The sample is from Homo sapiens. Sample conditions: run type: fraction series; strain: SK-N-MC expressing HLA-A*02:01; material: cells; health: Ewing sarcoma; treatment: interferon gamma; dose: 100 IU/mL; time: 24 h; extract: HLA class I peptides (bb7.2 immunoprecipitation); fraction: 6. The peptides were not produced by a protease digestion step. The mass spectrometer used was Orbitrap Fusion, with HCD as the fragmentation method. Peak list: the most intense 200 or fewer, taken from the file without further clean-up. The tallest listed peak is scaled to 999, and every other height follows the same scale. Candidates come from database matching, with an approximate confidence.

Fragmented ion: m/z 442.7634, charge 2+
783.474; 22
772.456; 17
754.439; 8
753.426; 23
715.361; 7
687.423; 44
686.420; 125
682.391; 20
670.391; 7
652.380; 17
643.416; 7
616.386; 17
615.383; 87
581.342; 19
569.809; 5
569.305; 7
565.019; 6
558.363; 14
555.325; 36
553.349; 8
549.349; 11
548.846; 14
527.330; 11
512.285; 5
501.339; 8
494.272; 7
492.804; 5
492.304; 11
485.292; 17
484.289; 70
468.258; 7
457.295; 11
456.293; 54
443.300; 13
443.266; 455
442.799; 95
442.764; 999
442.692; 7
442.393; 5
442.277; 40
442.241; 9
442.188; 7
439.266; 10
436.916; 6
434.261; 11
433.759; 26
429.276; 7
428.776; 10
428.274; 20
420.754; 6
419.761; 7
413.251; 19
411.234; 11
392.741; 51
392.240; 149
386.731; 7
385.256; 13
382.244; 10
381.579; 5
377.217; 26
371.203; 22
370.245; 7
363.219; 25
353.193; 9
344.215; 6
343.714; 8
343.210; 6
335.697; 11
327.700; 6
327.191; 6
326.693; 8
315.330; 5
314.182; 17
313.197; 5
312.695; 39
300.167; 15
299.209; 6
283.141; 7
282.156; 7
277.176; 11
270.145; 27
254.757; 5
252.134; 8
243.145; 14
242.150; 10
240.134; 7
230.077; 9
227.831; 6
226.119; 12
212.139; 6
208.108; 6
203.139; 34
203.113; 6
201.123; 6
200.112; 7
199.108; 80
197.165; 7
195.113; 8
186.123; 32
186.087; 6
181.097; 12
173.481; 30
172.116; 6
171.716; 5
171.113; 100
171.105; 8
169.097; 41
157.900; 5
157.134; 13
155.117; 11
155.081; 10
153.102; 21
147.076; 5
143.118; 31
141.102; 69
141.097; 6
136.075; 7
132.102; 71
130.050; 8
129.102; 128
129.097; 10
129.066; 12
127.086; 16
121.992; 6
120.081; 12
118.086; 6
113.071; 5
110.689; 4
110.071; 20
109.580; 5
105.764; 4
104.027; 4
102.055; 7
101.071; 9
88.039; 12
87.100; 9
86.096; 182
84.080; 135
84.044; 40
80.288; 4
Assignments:
Imm-K-NH3: 84.080
Imm-L/I: 86.096
Imm-L/I 13C: 87.100
AG-CO internal: 101.071
AG internal: 129.066
y1: 132.102
PA-CO internal: 141.102
PA internal: 169.097
a2: 171.113
a2 13C: 172.116
b2-H2O: 181.097
AGG internal: 186.087
GK internal: 186.123
b2: 199.108
b2 13C: 200.112
y2: 203.139
PAG internal: 226.119
a3: 242.150
GGK internal: 243.145
b3-H2O: 252.134
b3: 270.145
PAGG internal: 283.141
KGL internal: 299.209
GGKG internal: 300.167
AGGK internal: 314.182
y8 2+: 343.714
y8 2+ 13C: 344.215
KGLA internal: 370.245
b9 2+: 377.217
y9 2+: 392.240
y9 2+ 13C: 392.741
PAGGK internal: 411.234
prec-H2O 2+: 433.759
prec-H2O 2+ 13C: 434.261
prec 2+: 442.764
prec 2+ 13C: 443.266
PAGGKG internal: 468.258
a6: 484.289
a6 13C: 485.292
b6-H2O: 494.272
y5: 501.339
b6: 512.285
y6: 558.363
b7: 569.305
y7: 615.383
y7 13C: 616.386
b8: 682.391
y8: 686.420
y8 13C: 687.423
b9: 753.426
y9: 783.474
Peptide call: TPAGGKGLAL
Confidence: confident
Mods: none
Molecular formula: C39H69N11O12
Monoisotopic mass: 883.5127 Da
Mass error: -0.5 ppm
Matched intensity: 72%
Bonds covered: 9 of 9
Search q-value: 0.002
Source protein: Grainyhead-like protein 3 homolog (GRHL3, Q8TE85)
Species: Homo sapiens
Stretches of unproven order: none